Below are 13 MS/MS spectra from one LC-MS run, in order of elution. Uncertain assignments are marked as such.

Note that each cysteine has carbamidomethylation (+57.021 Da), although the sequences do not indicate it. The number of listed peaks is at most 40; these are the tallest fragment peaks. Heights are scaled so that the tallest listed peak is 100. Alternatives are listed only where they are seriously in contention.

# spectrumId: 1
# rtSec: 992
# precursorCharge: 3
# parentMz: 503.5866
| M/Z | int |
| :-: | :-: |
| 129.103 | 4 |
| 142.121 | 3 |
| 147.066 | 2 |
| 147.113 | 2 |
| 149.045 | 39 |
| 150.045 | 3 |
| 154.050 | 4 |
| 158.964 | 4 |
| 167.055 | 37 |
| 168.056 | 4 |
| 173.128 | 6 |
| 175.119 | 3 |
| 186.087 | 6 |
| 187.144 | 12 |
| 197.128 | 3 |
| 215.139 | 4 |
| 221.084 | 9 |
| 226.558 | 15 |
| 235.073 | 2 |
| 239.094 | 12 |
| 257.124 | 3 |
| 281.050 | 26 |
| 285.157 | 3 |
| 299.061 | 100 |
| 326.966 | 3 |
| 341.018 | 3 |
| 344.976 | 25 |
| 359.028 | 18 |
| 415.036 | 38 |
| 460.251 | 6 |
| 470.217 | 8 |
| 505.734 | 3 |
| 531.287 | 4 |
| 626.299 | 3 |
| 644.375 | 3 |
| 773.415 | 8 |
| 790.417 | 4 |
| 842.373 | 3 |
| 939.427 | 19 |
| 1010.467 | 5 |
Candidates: {"ITVGQAPSEQGHER": "good"}
Share of listed intensity explained: 13%
Interpreted peaks: y1 (175.119) | y5 (626.299) | y7 (842.373) | y8 (939.427) | y8 2+ (470.217) | y9 (1010.467) | y9 2+ (505.734) | b2 (215.139) | b2-H2O (197.128) | a2 (187.144)

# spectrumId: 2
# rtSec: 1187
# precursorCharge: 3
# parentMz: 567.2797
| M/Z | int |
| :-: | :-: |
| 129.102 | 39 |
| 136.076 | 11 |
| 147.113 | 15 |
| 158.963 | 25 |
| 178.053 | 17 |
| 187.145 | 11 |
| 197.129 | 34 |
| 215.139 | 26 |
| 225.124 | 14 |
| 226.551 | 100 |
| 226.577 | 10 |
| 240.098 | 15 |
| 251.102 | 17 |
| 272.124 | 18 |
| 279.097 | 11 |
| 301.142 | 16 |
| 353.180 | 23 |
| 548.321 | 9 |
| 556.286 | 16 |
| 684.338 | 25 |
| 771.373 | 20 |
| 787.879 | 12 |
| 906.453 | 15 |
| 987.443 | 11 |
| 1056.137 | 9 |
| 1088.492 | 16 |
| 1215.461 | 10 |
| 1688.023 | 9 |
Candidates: {"ELQQLTDTSGASGHQK": "good"}
Share of listed intensity explained: 37%
Interpreted peaks: y1 (147.113) | y5 (556.286) | y7 (684.338) | y8 (771.373) | y10 (987.443) | y11 (1088.492) | y1-H2O (129.102) | b2-H2O (225.124) | b3-H2O (353.180) | a2 (215.139)

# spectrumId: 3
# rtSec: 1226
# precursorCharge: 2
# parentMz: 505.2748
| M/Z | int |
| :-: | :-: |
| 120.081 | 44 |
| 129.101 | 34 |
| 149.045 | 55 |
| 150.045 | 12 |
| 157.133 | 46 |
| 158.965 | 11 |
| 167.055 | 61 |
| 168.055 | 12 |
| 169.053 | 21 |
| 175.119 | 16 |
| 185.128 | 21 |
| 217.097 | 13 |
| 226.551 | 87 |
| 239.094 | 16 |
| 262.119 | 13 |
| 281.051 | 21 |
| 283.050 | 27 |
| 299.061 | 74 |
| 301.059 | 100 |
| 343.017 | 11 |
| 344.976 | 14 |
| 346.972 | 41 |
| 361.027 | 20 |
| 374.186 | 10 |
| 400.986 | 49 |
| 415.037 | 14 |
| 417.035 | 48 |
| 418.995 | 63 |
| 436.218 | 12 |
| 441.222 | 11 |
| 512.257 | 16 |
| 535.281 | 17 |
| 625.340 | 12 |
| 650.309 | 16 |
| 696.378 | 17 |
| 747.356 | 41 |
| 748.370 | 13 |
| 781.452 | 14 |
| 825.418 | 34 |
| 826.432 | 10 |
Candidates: {"ALEALAHER": "good"}
Share of listed intensity explained: 15%
Interpreted peaks: y1 (175.119) | y3 (441.222) | y4 (512.257) | y5 (625.340) | y6 (696.378) | y7 (825.418) | b2 (185.128) | a2 (157.133)

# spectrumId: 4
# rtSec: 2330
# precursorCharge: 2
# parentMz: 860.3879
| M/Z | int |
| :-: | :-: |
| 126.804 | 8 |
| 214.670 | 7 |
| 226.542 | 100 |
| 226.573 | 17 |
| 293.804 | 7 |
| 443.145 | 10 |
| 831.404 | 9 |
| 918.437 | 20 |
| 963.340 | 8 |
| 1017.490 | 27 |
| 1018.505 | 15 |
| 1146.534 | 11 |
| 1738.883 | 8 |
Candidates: {"ESEDLEVSEDGNQIR": "good"}
Share of listed intensity explained: 32%
Interpreted peaks: y7 (831.404) | y8 (918.437) | y9 (1017.490) | y10 (1146.534) | b4-H2O (443.145)

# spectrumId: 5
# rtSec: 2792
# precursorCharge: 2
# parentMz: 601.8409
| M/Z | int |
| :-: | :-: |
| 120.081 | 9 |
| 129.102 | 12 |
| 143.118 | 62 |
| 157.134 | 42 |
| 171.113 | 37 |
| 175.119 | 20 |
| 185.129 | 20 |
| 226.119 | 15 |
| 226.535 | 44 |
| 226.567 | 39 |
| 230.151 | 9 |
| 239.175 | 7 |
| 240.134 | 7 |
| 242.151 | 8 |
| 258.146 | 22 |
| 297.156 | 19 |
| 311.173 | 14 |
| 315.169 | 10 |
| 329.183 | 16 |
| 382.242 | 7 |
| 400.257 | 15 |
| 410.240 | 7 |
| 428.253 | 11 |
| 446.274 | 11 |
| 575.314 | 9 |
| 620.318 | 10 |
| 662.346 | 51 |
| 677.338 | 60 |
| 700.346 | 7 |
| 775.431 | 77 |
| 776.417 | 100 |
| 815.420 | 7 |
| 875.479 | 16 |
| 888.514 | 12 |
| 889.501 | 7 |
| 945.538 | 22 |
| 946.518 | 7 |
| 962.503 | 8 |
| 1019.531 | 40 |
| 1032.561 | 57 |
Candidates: {"AVSGIISETVAR": "firm"}
Share of listed intensity explained: 48%
Interpreted peaks: y1 (175.119) | y4 (446.274) | y5 (575.314) | y6 (662.346) | y7 (775.431) | y8 (888.514) | y9 (945.538) | y10 (1032.561) | b2 (171.113) | b3 (258.146) | b4 (315.169) | b5 (428.253) | b3-H2O (240.134) | b4-H2O (297.156) | b5-H2O (410.240) | a2 (143.118) | a3 (230.151) | a5 (400.257)
Further peaks fit a co-eluting peptide: ALGSVVGTACLR, 2+, precursor 602.33. Ions: b2 (185.129) | b3 (242.151) | b4 (329.183) | y5 (620.318) | y6 (677.338) | y8 (875.479) | y9 (962.503) | y10 (1019.531)

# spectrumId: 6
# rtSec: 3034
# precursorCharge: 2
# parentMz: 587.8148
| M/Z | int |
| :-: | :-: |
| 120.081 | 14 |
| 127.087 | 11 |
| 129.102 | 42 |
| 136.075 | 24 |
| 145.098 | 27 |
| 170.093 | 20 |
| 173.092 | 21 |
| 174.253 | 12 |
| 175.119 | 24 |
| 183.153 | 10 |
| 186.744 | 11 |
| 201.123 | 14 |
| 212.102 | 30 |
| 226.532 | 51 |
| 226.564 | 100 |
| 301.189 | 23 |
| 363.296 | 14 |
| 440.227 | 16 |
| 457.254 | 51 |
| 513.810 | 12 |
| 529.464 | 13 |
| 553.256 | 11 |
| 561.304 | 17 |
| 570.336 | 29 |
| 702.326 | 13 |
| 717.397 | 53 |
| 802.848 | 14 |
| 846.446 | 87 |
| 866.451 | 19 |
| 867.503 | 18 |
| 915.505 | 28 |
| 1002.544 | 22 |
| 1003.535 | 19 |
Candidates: {"ATGVEFLPNAR": "firm"}
Share of listed intensity explained: 43%
Interpreted peaks: y1 (175.119) | y4 (457.254) | y5 (570.336) | y6 (717.397) | y7 (846.446) | y9 (1002.544) | b2 (173.092) | y4-NH3 (440.227) | b3-H2O (212.102) | a2 (145.098) | immonium F (120.081)

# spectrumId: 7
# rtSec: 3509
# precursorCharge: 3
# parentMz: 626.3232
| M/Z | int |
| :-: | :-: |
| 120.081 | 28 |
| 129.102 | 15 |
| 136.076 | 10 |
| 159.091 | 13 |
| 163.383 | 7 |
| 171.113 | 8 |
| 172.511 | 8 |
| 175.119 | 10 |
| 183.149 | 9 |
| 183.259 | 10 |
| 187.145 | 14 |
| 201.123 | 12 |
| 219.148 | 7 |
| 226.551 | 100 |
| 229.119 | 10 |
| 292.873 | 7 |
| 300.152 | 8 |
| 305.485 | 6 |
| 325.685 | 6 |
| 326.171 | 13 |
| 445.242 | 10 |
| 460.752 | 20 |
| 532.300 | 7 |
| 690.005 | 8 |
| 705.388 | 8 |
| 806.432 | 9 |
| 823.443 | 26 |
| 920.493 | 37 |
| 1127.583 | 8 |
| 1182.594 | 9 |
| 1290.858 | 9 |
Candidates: {"LDAGQPLDFPPETAHIR": "good"}
Share of listed intensity explained: 38%
Interpreted peaks: y1 (175.119) | y7 (823.443) | y8 (920.493) | y8 2+ (460.752) | y10 (1182.594) | b2 (229.119) | b3 (300.152) | a2 (201.123) | PLD internal (326.171) | immonium F (120.081)

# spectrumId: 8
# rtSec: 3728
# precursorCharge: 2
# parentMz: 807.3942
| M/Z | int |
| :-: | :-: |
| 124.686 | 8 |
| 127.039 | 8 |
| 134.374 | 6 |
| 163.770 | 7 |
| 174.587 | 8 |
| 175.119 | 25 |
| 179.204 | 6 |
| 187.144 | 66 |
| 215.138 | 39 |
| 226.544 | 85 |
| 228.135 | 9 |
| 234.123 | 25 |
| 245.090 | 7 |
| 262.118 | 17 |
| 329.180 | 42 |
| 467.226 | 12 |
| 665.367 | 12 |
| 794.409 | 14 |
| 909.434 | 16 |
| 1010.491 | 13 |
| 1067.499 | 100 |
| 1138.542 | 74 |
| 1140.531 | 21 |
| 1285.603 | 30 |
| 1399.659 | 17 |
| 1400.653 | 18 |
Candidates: {"TLNFAGTDEVVYER": "firm"}
Share of listed intensity explained: 77%
Interpreted peaks: y1 (175.119) | y3 (467.226) | y5 (665.367) | y6 (794.409) | y7 (909.434) | y8 (1010.491) | y9 (1067.499) | y10 (1138.542) | y11 (1285.603) | y12 (1399.659) | b2 (215.138) | b3 (329.180) | a2 (187.144) | LN internal (228.135) | NF-CO internal (234.123) | NF internal (262.118) | y12 M+1 (1400.653)

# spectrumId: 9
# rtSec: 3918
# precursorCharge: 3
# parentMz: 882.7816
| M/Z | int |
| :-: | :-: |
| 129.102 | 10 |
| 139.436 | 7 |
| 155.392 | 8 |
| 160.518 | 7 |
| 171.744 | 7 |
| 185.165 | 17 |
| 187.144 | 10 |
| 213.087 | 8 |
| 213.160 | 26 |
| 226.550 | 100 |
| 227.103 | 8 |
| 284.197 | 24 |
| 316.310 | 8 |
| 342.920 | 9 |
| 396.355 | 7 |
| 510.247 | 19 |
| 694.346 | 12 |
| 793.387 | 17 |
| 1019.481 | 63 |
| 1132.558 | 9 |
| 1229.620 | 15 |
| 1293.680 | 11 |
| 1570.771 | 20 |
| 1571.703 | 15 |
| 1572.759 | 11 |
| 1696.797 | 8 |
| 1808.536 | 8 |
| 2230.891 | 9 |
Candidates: {"LVAVTAETKYPDEPLPETAEVMSR": "good"}
Share of listed intensity explained: 44%
Interpreted peaks: y7 (793.387) | y9 (1019.481) | y9 2+ (510.247) | y10 (1132.558) | y11 (1229.620) | b2 (213.160) | b3 (284.197) | a2 (185.165) | PD internal (213.087) | EP internal (227.103)

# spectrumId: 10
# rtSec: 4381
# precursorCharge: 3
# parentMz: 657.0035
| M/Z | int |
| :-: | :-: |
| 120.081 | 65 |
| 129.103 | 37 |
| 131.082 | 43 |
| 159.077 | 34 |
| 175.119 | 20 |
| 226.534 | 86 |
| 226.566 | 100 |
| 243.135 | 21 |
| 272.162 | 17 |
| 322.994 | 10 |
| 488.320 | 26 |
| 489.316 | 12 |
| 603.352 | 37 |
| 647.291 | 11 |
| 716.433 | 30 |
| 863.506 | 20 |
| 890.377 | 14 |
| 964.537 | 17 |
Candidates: {"SALEVKDDM[Oxidation]TFLDLTVR": "firm"}
Share of listed intensity explained: 55%
Interpreted peaks: y1 (175.119) | y4 (488.320) | y5 (603.352) | y6 (716.433) | y7 (863.506) | y8 (964.537) | b2 (159.077) | b3 (272.162) | a2 (131.082) | LE internal (243.135) | immonium F (120.081)

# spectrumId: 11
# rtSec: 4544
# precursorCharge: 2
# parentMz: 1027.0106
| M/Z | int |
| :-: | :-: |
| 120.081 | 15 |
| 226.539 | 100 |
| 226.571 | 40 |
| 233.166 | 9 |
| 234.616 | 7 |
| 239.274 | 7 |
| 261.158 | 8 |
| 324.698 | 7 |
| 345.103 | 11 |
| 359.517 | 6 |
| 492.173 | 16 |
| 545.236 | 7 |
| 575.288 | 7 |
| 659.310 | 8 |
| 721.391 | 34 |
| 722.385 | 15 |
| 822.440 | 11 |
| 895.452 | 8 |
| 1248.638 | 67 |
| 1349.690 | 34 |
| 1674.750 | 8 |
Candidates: {"LFDNDVTPDLTTPSGYAVK": "good"}
Share of listed intensity explained: 48%
Interpreted peaks: y7 (721.391) | y8 (822.440) | y12 (1248.638) | y13 (1349.690) | b2 (261.158) | a2 (233.166) | DND internal (345.103) | FDND internal (492.173) | immonium F (120.081)

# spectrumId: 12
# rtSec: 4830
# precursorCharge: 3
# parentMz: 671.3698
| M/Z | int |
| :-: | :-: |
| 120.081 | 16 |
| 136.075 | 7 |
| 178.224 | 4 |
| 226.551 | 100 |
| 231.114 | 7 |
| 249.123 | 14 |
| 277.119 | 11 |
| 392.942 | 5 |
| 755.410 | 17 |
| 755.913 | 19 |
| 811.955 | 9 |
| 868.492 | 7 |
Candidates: {"FELLGNPADLNEAIALRR": "tentative"}
Interpreted peaks: y14 2+ (755.410) | y15 2+ (811.955) | y16 2+ (868.492) | b2 (277.119) | a2 (249.123) | immonium F (120.081) | y14 2+ M+1 (755.913)

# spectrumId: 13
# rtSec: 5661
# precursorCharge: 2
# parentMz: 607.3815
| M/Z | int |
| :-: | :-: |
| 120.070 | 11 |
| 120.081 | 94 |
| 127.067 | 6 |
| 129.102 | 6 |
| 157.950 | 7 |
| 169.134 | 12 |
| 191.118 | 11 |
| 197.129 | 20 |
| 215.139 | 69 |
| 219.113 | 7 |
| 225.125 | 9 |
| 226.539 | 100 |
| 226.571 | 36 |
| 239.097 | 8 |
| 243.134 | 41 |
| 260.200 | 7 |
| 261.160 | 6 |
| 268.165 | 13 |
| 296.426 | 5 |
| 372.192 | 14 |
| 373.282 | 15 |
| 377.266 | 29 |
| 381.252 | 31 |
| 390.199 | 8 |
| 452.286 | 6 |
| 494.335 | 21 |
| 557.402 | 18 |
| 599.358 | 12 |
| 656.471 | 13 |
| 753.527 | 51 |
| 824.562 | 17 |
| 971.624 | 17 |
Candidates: {"ELFAPVALIIK": "firm"}
Share of listed intensity explained: 73%
Interpreted peaks: y2 (260.200) | y3 (373.282) | y5 (557.402) | y6 (656.471) | y7 (753.527) | y7 2+ (377.266) | y8 (824.562) | y9 (971.624) | b2 (243.134) | b3 (390.199) | y1-H2O (129.102) | b2-H2O (225.125) | b3-H2O (372.192) | a2 (215.139) | PV-CO internal (169.134) | FA-CO internal (191.118) | PV internal (197.129) | FA internal (219.113) | LF internal (261.160) | APV internal (268.165) | PVAL internal (381.252) | PVALI internal (494.335) | immonium F (120.081)

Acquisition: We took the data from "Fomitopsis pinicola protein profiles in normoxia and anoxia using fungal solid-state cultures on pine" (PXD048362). The sample comes from Fomitopsis pinicola. Digestion enzyme: trypsin. Data were collected on Orbitrap Exploris 480.